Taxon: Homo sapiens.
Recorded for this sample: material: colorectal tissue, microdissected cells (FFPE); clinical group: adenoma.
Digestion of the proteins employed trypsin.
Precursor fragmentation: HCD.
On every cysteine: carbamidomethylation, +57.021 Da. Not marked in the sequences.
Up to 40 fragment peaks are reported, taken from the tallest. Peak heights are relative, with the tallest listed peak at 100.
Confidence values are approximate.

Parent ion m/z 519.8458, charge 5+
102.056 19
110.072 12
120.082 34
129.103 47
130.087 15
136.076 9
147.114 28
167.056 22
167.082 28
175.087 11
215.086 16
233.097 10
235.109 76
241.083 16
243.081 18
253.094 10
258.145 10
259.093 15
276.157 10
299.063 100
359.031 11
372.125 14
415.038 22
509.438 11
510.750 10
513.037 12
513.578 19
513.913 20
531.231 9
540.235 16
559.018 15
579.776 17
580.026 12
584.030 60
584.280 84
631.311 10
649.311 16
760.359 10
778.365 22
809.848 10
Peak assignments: 147.114 (y1) | 531.231 (y8++) | 809.848 (y13++) | 540.235 (y13+++) | 778.365 (y19+++) | 129.103 (y1-H2O) | 130.087 (y1-NH3) | 258.145 (y2-NH3) | 235.109 (a2) | 102.056 (imm(E)) | 110.072 (imm(H)) | 120.082 (imm(F))
Likeliest peptide: DFTTREVKPEETTCSEHCLQK - toss-up, 60%